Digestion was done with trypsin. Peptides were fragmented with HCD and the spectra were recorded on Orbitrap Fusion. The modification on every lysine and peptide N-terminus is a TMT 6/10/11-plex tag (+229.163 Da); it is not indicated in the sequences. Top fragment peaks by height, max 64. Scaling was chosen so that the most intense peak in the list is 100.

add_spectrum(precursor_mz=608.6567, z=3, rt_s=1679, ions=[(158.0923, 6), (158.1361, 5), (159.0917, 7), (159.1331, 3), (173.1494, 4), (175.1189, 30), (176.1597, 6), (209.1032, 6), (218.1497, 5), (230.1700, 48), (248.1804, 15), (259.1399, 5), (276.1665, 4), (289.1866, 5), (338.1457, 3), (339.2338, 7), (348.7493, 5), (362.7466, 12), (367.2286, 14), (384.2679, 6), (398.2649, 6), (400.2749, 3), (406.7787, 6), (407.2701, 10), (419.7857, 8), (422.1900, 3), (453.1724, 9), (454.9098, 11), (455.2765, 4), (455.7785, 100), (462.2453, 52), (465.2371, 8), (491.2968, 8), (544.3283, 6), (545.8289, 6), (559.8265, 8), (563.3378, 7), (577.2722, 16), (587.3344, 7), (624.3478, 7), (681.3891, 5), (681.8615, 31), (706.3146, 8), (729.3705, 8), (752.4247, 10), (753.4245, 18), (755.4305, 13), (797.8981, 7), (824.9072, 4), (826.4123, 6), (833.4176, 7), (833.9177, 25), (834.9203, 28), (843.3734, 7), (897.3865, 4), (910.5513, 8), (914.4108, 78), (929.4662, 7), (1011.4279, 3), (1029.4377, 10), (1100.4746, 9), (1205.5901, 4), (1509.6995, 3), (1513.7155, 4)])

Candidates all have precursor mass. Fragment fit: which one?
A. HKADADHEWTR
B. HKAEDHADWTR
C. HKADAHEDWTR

Answer: C (HKADAHEDWTR). In terms of matched b and y ions, the counts are 16 for A, 12 for B and 20 for C.

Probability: 99%
Annotated peaks: 455.7785: b4²⁺, 914.4108: y7, 462.2453: y3, 230.1700: whole tag, 681.8615: b8²⁺, 175.1189: y1, 577.2722: y4, 367.2286: b1, 362.7466: b2²⁺, 1029.4377: y8, 453.1724: internal DAHE, 1100.4746: y9, 910.5513: b4, 706.3146: y5, 729.3705: y10²⁺, 491.2968: b5²⁺, 559.8265: b6²⁺, 843.3734: y6, 624.3478: b7²⁺, 339.2338: a1, 159.0917: imm(W), 544.3283: internal KAD, 158.0923: y1-NH3, 398.2649: b3²⁺, 209.1032: internal AH, 259.1399: y2-NH3, 897.3865: y7-NH3, 276.1665: y2, 1011.4279: y8-H2O, 422.1900: y6²⁺, 338.1457: internal AHE